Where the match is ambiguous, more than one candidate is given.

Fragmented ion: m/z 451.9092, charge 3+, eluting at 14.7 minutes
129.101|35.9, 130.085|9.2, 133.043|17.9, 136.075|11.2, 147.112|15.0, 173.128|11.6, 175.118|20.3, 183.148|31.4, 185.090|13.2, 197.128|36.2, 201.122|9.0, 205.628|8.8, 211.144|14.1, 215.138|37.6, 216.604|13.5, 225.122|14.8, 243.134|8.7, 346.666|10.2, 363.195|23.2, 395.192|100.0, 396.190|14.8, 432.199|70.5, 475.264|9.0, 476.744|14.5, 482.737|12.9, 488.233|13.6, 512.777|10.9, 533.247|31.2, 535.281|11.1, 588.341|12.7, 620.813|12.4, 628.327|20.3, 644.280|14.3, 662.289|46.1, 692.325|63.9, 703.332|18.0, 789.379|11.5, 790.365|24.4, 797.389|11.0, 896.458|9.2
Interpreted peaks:
y1+	175.118
y6+	797.389
y7+	896.458
y8++	512.777
y10++	620.813
b2+	215.138
b2-H2O+	197.128
Suggested sequence: LTDKVDEHQLR, 0.99
Modifications: none
Precursor mass error: +0.7 ppm
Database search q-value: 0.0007
Source protein: Tar DNA-binding protein homolog 1 (tdp-1, D0VWM8)

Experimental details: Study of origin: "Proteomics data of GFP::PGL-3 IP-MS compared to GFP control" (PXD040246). Taxon: Caenorhabditis elegans. Sample details: material: embryos; treatment: heat stress (26 °C); extract: GFP-Trap immunoprecipitation. Proteins were proteolysed with trypsin. Run on Orbitrap Exploris 480, fragmented with HCD.